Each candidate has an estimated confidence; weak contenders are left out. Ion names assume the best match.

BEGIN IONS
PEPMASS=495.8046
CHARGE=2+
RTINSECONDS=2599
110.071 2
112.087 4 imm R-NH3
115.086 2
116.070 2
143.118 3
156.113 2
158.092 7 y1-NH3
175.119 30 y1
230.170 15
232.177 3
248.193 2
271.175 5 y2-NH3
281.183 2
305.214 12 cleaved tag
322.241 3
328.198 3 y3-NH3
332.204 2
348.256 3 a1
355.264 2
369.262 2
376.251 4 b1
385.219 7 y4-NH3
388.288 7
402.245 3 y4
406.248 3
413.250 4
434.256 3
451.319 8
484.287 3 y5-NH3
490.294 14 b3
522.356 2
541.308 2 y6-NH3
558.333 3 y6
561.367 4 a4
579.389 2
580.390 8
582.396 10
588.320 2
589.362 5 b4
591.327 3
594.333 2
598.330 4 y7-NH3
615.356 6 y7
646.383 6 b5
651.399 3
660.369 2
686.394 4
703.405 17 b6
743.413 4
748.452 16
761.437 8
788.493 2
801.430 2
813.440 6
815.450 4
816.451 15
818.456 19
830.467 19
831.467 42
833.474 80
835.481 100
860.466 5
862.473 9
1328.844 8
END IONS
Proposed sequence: [TMTpro]-AGGVGGLR
Reliability: 99%
Bonds covered: 7 of 7
Source protein: Nucleoplasmin-3 (Npm3, Q9CPP0)
Species: Mus musculus
Precursor neutral mass: 989.595 Da
Order taken from the database: none

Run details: Source organism: Mus musculus. Conditions of this sample: material: chondrocytes; extract: total protein (unenriched); fraction: 02. Cleavage enzyme: trypsin. The measurements were made on Orbitrap Fusion Lumos.